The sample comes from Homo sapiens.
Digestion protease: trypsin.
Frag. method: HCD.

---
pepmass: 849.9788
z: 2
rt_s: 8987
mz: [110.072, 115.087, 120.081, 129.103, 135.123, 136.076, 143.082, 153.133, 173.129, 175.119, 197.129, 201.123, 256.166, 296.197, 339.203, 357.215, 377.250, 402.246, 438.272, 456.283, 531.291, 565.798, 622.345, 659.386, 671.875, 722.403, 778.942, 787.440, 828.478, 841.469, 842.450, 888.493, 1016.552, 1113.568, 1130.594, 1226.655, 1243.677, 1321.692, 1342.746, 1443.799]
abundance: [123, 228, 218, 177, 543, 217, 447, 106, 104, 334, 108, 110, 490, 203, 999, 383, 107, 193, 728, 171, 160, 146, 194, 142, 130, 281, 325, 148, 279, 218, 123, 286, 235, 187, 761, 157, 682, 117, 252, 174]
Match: (carb)-VLTVINQTQKENLR
Match probability: 0.99
Molecular formula: C72H127N23O24; Mass error: +0.4 ppm; Cleavages seen: 12 of 13; From protein: Large ribosomal subunit protein uL29 (RPL35, P42766); Location: 57-70; Species: Homo sapiens; Precursor neutral mass: 1697.943 Da; Residues whose order the peaks leave open: N12-L13
Peaks accounted for: a1 (115.087), b1 (143.082), TV-CO internal (173.129), y1 (175.119), TV internal (201.123), b2 (256.166), b3-H2O (339.203), b3 (357.215), y3 (402.246), b4-H2O (438.272), b4 (456.283), y4 (531.291), y9(2+) (565.798), y10(2+) (622.345), y5 (659.386), y11(2+) (671.875), y12(2+) (722.403), y13(2+) (778.942), y6 (787.440), precursor-NH3(2+) (841.469), y7 (888.493), y8 (1016.552), y9-NH3 (1113.568), y9 (1130.594), y10-NH3 (1226.655), y10 (1243.677), y11 (1342.746), y12 (1443.799)